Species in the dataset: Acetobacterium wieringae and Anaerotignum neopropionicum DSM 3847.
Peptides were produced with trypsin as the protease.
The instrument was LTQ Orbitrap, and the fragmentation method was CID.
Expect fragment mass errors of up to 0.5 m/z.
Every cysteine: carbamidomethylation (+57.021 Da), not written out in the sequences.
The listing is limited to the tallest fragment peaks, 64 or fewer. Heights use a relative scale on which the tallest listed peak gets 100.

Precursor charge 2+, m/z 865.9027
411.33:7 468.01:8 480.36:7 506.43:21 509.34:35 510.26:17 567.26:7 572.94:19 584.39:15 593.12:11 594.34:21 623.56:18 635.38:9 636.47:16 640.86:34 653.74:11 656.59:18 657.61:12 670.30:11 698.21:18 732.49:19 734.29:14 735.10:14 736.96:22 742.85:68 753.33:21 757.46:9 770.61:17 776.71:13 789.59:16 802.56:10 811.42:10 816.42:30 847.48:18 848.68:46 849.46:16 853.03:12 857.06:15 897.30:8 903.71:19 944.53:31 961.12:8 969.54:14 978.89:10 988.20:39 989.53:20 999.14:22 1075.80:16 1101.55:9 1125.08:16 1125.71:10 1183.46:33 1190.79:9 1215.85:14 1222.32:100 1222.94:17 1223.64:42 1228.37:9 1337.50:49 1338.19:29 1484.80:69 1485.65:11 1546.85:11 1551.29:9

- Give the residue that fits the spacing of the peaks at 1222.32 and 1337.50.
  It works out to 115.18, which fits aspartate (D) (residue mass 115.03).

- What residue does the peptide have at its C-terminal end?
  K (lysine).

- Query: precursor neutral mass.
  Taking the proton mass 1.00728 off the m/z and then multiplying by 2 gives 1729.791 Da.

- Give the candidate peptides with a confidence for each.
  VFFDPDFVEEMVEK, probability 0.95

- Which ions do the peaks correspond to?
  y4 = 506.43, y5 = 635.38, y9 = 1125.71, y10 = 1222.32, y11 = 1337.50, y12 = 1484.80, y12++ = 742.85, y13++ = 816.42, b4 = 509.34, parent-H2O++ = 857.06, y12 M+1 = 1485.65

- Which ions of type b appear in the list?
  b4.

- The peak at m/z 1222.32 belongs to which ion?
  The peak at m/z 1222.32 comes from y10, that is, the last 10 residues (PDFVEEMVEK), charge 1+.